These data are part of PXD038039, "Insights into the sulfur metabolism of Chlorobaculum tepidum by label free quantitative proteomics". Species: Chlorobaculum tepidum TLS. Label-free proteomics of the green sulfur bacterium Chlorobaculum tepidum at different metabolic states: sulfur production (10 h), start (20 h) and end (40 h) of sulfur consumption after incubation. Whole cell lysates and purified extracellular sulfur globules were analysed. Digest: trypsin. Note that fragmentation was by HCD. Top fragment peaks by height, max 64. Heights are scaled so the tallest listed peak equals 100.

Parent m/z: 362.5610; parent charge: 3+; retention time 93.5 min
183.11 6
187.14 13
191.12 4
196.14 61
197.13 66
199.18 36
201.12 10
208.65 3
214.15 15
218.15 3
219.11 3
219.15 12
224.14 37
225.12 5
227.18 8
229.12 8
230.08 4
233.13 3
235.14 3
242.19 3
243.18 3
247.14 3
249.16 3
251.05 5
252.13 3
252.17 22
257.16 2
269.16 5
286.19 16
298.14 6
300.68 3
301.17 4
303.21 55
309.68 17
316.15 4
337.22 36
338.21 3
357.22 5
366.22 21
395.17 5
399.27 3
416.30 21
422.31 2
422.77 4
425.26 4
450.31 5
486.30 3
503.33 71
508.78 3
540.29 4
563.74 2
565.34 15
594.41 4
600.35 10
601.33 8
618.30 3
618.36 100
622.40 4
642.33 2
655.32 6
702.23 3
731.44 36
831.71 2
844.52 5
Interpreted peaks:
183.11  internal SI-H2O
199.18  internal IL-CO
201.12  internal SI
208.65  y(3)²⁺
214.15  a(2)
224.14  b(2)-H2O
225.12  b(2)-NH3
227.18  internal IL
229.12  internal LD
242.19  internal IK
252.17  y(4)²⁺
286.19  y(2)-NH3
298.14  internal LDS-H2O
300.68  y(5)-H2O²⁺
301.17  y(5)-NH3²⁺
303.21  y(2)
309.68  y(5)²⁺
316.15  internal LDS
337.22  b(3)-H2O
338.21  b(3)-NH3
357.22  y(6)-H2O²⁺
366.22  y(6)²⁺
399.27  y(3)-NH3
416.30  y(3)
422.77  y(7)²⁺
450.31  b(4)-H2O
486.30  y(4)-NH3
503.33  y(4)
565.34  b(5)-H2O
600.35  y(5)-H2O
601.33  y(5)-NH3
618.36  y(5)
731.44  y(6)
844.52  y(7)
Peptide: QILLDSIKR
ID confidence: 0.99
Lower-ranked matches: none close
Formula: C48H88N14O14 | Calculated monoisotopic mass: 1084.6604 Da | Bond coverage: 6 of 8 | Residues whose order the peaks leave open: Q1-I2, K8-R9